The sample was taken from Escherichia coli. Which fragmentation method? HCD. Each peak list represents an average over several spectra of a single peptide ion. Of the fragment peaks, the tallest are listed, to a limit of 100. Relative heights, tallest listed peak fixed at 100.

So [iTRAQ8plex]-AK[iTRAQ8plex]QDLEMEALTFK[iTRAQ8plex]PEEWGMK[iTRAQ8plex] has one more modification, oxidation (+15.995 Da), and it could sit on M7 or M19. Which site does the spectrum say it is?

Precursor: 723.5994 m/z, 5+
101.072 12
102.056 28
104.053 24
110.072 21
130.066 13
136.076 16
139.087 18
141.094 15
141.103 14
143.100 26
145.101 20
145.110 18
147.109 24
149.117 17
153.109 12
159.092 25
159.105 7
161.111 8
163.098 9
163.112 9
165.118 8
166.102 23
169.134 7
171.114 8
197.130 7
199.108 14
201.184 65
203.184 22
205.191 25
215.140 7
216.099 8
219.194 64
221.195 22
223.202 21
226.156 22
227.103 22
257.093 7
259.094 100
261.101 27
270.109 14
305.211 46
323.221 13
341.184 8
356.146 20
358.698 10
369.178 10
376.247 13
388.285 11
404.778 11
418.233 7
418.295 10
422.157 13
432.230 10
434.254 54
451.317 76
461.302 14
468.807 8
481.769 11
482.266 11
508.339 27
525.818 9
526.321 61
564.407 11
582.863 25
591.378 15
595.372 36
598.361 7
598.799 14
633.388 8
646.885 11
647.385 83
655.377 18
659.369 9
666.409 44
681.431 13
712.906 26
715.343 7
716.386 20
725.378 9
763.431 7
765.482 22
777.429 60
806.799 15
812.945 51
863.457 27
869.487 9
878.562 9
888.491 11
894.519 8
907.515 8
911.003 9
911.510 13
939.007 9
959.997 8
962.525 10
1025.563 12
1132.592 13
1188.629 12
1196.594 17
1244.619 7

For b7 2+ at 712.906, b8 2+ at 777.429 and b9 2+ at 812.945, M19 gives a match and placement on M7 gives none. The site is M19, that is, [iTRAQ8plex]-AK[iTRAQ8plex]QDLEMEALTFK[iTRAQ8plex]PEEWGM[Oxidation]K[iTRAQ8plex].

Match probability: 99%
Fragment annotation:
451.32 y1
655.38 y3
1196.59 y7
598.80 y7 2+
888.49 y9 2+
939.01 y10 2+
376.25 b1
404.78 b2 2+
468.81 b3 2+
526.32 b4 2+
582.86 b5 2+
647.39 b6 2+
712.91 b7 2+
777.43 b8 2+
812.95 b9 2+
869.49 b10 2+
806.80 b13 3+
591.38 y3-CH4SO
1132.59 y7-CH4SO
911.00 b11-H2O 2+
356.15 int(PEE)
681.43 int(TFK[iTRAQ8plex])
101.07 imm Q
102.06 imm E
104.05 imm M
159.09 imm W
305.21 tag ion
911.51 b11-H2O 2+ isotope